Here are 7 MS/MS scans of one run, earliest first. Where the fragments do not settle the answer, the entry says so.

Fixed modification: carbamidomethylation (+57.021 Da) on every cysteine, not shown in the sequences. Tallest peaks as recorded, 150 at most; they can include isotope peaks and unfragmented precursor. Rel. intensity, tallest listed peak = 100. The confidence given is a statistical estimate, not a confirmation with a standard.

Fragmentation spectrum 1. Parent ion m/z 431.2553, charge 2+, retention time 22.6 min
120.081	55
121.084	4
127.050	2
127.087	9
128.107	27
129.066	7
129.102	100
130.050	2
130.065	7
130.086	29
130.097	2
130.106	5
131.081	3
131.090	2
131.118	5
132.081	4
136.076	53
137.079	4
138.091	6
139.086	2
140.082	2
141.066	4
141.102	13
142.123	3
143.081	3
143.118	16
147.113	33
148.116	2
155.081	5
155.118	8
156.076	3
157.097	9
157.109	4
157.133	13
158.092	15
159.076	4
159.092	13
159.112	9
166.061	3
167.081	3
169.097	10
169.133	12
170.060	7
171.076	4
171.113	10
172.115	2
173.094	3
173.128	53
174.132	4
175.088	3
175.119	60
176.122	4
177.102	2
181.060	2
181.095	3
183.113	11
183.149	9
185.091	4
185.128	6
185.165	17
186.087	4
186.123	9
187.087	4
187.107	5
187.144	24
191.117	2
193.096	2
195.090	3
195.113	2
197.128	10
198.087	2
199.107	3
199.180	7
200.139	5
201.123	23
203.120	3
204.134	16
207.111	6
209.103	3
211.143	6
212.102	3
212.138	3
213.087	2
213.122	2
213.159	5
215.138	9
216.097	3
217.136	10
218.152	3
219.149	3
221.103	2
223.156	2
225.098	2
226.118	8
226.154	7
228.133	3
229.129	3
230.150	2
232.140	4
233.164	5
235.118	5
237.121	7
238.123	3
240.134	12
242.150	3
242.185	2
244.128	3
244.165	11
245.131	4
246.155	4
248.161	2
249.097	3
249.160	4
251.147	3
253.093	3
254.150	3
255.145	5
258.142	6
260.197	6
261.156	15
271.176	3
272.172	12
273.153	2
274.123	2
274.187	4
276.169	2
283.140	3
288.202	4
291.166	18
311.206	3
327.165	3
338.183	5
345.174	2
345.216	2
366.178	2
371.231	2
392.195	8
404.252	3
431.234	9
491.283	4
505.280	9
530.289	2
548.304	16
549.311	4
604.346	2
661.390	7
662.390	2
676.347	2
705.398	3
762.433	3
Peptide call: VTIGSLSGK (confident, 99%)
Chemical formula: C37H68N10O13
Intensity explained: 29%
Bonds covered: 8 of 8
Peaks accounted for:
y1-H2O	129.102
a2	173.128
y1	147.113
y1-NH3	130.086
b2	201.123
y3	291.166
y6	548.304
y2	204.134
b2-H2O	183.113
y2-H2O	186.123
y7	661.390
y2-NH3	187.107
y6 13C	549.311
a2 13C	174.132
y5	491.283
y4	404.252
y8	762.433
int. GSLS	345.174
y7 13C	662.390
y1 13C	148.116
y6-H2O	530.289
b4	371.231
y3-H2O	273.153

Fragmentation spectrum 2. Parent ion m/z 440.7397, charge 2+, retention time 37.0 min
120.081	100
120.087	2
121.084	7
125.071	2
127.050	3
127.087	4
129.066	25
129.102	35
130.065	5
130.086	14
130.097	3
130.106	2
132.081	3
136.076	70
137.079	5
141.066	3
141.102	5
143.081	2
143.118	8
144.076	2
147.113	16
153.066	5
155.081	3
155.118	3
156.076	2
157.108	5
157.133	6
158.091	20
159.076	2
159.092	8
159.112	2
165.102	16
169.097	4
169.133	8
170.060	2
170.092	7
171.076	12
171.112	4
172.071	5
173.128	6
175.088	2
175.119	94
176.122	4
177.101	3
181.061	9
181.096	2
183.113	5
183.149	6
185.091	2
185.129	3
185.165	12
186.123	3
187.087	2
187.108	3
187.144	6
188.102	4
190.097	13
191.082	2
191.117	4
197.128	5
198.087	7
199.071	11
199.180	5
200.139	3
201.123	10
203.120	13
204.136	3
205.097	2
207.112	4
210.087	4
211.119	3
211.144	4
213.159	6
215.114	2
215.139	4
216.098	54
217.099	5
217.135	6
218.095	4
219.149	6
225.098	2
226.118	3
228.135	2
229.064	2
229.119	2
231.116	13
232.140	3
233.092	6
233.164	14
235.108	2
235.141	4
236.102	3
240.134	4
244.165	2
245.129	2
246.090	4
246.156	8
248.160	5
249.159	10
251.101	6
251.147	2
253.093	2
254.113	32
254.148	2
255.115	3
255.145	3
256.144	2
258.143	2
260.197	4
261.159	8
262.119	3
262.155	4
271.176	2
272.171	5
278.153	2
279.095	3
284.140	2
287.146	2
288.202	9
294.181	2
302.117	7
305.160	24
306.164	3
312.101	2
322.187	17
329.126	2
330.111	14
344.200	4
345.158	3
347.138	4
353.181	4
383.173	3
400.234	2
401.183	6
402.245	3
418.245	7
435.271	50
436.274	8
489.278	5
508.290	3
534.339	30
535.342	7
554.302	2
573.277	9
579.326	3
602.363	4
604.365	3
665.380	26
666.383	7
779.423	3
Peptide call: TNMVIFR (probable, 95%)
Chemical formula: C39H65N11O10S
Intensity explained: 48%
Bonds covered: 6 of 6
Peaks accounted for:
immonium F	120.081
y1	175.119
b2	216.098
y3	435.271
y4	534.339
y5	665.380
y2-NH3	305.160
y1-NH3	158.091
y2	322.187
b3-NH3	330.111
int. IF-CO	233.164
int. MV-CO	203.120
int. MV	231.116
int. VI-CO	185.165
b2-NH3	199.071
y3 13C	436.274
int. IF	261.159
immonium F 13C	121.084
y5 13C	666.383
y4 13C	535.342
y3-NH3	418.245
b2-H2O	198.087
int. VI	213.159
b2 13C	217.099
y1-H2O	157.108
a2	188.102
b3	347.138
y1 13C	176.122
int. MVI	344.200
int. NM	246.090
int. NM-CO	218.095
y2-NH3 13C	306.164
y6	779.423
int. NMV	345.158
b3-H2O	329.126

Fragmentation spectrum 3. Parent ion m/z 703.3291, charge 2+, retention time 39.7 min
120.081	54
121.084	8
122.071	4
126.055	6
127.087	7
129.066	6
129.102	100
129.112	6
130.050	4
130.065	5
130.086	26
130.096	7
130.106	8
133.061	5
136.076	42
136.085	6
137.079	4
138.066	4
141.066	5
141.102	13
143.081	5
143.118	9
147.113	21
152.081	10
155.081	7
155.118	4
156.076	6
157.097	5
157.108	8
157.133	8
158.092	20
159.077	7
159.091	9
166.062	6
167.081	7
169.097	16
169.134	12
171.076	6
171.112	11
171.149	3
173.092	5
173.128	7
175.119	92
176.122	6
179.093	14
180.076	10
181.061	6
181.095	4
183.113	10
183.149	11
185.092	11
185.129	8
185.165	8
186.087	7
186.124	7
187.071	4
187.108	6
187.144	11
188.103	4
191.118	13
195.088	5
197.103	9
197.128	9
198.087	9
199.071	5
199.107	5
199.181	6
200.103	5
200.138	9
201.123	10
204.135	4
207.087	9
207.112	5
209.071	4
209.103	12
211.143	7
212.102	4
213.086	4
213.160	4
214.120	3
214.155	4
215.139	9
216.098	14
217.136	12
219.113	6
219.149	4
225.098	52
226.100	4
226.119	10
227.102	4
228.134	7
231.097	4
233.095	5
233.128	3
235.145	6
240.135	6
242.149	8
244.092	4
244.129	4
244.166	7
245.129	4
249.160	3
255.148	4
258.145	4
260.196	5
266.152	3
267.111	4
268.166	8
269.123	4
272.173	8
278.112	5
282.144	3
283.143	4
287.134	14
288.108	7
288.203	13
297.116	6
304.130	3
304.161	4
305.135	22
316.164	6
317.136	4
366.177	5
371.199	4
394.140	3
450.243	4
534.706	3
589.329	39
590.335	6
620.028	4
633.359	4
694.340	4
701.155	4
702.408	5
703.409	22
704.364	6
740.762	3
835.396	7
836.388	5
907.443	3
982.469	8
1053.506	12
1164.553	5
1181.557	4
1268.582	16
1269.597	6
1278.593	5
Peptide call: not identified

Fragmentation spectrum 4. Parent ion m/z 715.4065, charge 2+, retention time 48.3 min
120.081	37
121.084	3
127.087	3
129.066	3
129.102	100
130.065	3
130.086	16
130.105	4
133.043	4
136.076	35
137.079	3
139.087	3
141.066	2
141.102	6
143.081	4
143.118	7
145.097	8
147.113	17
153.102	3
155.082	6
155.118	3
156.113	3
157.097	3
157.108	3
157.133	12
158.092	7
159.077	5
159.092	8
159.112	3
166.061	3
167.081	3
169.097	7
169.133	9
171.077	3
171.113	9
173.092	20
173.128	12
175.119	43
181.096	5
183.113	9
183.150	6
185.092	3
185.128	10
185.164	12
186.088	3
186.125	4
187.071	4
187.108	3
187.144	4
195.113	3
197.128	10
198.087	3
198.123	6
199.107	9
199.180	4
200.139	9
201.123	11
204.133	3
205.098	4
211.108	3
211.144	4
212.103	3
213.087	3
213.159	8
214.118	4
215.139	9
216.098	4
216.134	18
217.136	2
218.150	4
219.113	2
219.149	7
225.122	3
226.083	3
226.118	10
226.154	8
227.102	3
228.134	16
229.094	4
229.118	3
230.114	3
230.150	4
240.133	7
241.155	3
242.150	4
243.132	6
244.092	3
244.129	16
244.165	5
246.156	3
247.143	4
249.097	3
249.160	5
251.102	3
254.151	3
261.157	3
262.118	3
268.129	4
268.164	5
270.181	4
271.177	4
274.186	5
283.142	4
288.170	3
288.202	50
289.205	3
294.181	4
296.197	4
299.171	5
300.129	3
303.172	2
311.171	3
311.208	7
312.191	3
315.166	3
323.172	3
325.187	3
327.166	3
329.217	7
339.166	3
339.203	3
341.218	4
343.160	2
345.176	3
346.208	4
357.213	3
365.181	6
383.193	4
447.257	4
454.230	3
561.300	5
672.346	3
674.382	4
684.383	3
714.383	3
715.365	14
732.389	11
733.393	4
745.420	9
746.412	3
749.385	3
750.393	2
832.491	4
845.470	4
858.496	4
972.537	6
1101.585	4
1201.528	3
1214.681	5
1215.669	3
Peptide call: SKIENLAISADLR (probable, 95%)
Chemical formula: C61H108N18O21
Intensity explained: 20%
Bonds covered: 9 of 12
Peaks accounted for:
y2	288.202
y1	175.119
b2	216.134
y7	745.420
b2-NH3	199.107
b3-H2O	311.208
b3	329.217
y1-NH3	158.092
b2-H2O	198.123
y9	972.537
int. NLA	299.171
y11	1214.681
y5	561.300
y2-NH3	271.177
y10	1101.585
y6	674.382
y8	858.496
y2 13C	289.205
y1-H2O	157.108
b3-NH3	312.191
b2 13C	217.136

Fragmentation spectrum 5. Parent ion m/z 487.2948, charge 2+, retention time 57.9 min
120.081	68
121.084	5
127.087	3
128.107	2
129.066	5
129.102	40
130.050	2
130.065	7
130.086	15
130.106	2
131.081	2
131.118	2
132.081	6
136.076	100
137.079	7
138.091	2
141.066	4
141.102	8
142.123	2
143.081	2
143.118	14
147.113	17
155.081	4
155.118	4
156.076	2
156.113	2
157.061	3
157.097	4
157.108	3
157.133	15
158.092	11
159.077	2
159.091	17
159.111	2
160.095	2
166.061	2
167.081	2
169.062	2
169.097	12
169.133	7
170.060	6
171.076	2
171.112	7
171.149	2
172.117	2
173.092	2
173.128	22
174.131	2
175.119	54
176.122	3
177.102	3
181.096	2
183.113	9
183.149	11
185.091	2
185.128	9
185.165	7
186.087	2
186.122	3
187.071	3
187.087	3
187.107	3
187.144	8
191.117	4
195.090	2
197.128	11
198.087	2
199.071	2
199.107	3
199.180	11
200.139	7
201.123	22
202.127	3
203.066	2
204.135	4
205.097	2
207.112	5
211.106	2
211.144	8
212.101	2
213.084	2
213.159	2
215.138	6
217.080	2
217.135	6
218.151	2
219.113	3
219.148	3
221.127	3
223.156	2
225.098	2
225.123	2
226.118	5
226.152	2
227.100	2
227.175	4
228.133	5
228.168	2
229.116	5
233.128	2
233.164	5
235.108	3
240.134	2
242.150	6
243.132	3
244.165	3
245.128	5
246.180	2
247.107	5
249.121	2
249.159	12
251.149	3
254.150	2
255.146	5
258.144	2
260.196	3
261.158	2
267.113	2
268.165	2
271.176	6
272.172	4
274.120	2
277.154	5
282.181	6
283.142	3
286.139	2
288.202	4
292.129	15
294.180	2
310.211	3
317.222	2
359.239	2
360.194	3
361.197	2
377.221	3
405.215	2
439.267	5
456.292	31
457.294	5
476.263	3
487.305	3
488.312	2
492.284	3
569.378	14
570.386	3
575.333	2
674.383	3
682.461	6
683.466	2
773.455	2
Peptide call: AGYLLPALR (probable, 85%)
Chemical formula: C46H76N12O11
Intensity explained: 30%
Bonds covered: 7 of 8
Peaks accounted for:
immonium Y	136.076
y1	175.119
y4	456.292
b3	292.129
y5	569.378
y1-NH3	158.092
immonium Y 13C	137.079
y6	682.461
int. LPA	282.181
y2-NH3	271.176
y4-NH3	439.267
y4 13C	457.294
b2	129.066
y2	288.202
y1 13C	176.122
y1-H2O	157.108
a4	377.221
y5 13C	570.386
y6 13C	683.466
y3	359.239
b4	405.215
b3-H2O	274.120

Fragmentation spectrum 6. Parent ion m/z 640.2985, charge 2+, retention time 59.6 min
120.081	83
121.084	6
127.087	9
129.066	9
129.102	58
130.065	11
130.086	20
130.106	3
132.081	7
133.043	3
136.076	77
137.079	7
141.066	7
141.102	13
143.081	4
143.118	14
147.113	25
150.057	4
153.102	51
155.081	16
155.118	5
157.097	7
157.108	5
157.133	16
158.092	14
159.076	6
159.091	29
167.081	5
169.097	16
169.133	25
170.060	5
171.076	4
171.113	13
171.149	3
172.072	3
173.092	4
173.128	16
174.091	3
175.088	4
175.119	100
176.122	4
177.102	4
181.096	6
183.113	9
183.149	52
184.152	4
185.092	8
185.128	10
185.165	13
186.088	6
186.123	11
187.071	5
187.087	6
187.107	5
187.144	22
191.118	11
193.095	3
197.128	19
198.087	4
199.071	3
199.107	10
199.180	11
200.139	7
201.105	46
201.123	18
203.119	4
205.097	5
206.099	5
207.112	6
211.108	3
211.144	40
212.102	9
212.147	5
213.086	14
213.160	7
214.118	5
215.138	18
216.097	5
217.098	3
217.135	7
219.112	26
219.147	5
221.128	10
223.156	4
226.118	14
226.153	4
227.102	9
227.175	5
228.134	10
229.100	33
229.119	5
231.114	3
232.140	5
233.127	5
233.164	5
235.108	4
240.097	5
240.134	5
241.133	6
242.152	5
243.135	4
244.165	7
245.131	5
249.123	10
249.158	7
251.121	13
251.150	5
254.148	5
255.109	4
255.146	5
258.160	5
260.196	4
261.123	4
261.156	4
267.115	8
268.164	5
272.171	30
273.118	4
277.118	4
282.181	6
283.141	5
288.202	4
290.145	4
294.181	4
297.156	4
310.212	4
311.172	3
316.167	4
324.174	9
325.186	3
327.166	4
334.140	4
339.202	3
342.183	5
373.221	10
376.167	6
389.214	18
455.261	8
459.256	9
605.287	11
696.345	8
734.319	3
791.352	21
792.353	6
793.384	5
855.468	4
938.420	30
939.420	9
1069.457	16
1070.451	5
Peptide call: LPMFGETDVDR (likely, 65%)
Peaks accounted for:
y1	175.119
immonium F	120.081
a2	183.149
b2	211.144
y8	938.420
y7	791.352
y3	389.214
y9	1069.457
y1-NH3	158.092
y5	605.287
y8 13C	939.420
b3-H2O	324.174
immonium F 13C	121.084
y7 13C	792.353
int. PMF	376.167
y1-H2O	157.108
y9 13C	1070.451
b2 13C	212.147
b3	342.183
y1 13C	176.122
y2-NH3	273.118
a2 13C	184.152
int. FGE	334.140
y2	290.145

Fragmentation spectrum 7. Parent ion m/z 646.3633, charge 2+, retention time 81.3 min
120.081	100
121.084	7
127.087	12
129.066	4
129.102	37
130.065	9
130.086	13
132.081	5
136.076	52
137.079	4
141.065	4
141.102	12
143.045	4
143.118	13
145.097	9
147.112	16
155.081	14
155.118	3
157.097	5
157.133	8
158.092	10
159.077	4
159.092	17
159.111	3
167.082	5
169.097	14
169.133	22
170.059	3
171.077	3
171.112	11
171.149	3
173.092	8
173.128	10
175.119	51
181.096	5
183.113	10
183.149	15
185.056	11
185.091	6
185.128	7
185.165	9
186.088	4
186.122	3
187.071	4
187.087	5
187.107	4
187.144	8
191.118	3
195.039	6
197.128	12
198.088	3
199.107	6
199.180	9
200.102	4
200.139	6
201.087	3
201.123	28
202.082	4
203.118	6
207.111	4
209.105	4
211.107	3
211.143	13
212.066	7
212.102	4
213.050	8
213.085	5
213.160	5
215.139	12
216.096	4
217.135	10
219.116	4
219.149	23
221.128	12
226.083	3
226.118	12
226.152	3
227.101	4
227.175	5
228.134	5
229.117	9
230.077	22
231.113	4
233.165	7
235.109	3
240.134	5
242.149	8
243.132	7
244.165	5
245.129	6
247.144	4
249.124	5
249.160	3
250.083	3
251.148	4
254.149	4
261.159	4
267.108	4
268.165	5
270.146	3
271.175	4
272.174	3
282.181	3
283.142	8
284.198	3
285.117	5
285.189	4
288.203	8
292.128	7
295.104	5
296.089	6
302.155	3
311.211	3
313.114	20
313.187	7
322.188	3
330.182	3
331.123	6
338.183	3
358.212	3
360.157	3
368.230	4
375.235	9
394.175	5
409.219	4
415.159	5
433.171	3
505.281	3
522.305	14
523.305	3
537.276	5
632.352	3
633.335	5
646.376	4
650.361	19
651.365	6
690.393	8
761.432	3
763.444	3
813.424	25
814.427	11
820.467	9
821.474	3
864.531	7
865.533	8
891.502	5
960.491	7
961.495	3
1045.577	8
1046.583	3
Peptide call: FVGPAGLLQAYR (likely, 80%)
Peaks accounted for:
immonium F	120.081
immonium Y	136.076
y1	175.119
a2	219.149
y5	650.361
int. GPA	226.118
y1-NH3	158.092
y7	820.467
int. AGL	242.149
y10	1045.577
immonium F 13C	121.084
int. LQA	313.187
y5 13C	651.365
y8	891.502
y4	537.276
y5-NH3	633.335
b2	247.144
y3	409.219
immonium Y 13C	137.079
int. VGP	254.149
y10 13C	1046.583
y7 13C	821.474
y6	763.444
y2	338.183
int. GLL	284.198

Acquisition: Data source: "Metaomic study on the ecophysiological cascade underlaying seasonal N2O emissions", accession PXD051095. Recorded for this sample: organism: wastewater treatment plant microbial community; extract: total protein, tryptic peptides. The protease used was trypsin. Mass spectrometer: Q Exactive Plus. Fragmentation method: HCD.